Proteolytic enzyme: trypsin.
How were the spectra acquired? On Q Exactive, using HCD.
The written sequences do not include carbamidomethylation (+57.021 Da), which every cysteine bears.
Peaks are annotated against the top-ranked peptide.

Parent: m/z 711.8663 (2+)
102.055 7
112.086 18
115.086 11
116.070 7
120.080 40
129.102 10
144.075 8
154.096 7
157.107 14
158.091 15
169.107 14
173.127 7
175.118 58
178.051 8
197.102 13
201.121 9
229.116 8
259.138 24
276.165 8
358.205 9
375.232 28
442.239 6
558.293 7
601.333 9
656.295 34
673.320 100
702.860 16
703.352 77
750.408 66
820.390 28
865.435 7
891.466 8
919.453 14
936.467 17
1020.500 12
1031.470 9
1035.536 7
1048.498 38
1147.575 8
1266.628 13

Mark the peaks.
* 673.320 = b7
* 703.352 = precursor-NH3^2+
* 750.408 = y6
* 175.118 = y1
* 120.080 = imm(F)
* 1048.498 = b10
* 656.295 = b7-NH3
* 375.232 = y3
* 820.390 = b8
* 259.138 = y2-NH3
* 112.086 = imm(R-NH3)
* 936.467 = y8
* 702.860 = precursor-H2O^2+
* 158.091 = y1-NH3
* 157.107 = y1-H2O
* 919.453 = b9
* 197.102 = b2-NH3
* 1266.628 = y12
* 1020.500 = a10
* 201.121 = VT internal
* 1031.470 = b10-NH3
* 358.205 = y3-NH3
* 1147.575 = b11
* 229.116 = VE internal
* 891.466 = a9
* 276.165 = y2
* 865.435 = y7
* 102.055 = imm(E)
* 558.293 = b6
* 173.127 = VT-CO internal
* 1035.536 = y9

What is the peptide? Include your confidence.
1. RGSSVADFVEVTR, firm

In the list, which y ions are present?
y1, y2, y3, y6, y7, y8, y9 and y12.

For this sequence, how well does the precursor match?
The m/z calculates to 711.8704, so the error is -5.8 ppm.